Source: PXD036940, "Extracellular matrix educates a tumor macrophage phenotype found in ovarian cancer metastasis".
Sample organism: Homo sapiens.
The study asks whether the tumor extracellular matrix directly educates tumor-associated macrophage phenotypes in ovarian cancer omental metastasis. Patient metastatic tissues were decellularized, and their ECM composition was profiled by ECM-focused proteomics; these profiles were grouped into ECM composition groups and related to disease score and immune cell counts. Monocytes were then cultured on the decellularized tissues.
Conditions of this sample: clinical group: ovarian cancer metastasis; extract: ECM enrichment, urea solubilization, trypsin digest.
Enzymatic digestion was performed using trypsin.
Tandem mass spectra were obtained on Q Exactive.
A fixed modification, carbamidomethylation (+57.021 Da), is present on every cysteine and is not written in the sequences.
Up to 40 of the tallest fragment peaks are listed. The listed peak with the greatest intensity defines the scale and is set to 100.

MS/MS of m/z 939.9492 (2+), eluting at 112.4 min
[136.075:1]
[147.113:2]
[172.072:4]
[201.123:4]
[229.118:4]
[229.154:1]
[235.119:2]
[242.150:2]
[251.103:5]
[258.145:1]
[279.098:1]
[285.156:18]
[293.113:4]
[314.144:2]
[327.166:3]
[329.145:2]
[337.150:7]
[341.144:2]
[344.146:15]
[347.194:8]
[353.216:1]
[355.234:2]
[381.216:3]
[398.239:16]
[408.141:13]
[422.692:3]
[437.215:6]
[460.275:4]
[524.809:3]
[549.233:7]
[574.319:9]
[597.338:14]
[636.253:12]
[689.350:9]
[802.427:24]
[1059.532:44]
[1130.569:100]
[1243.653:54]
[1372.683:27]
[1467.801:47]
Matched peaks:
136.075 Y immonium
147.113 y1
201.123 a2
229.118 b2
242.150 internal QL
251.103 internal DY-CO
258.145 y2-H2O
279.098 internal DY
293.113 internal YE
329.145 internal AEQ
344.146 b3
347.194 y3
408.141 internal DYE
460.275 y4
574.319 y5
636.253 b5
689.350 y6
802.427 y7
1059.532 y9
1130.569 y10
1243.653 y11
1372.683 y12
ID: DLDYELAEQLDNIAEK - near certain, 99%
Calculated mass: 1877.8895 Da; Precursor error: -3.0 ppm; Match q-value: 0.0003; Protein match: Collagen alpha-3(VI) chain (COL6A3, P12111)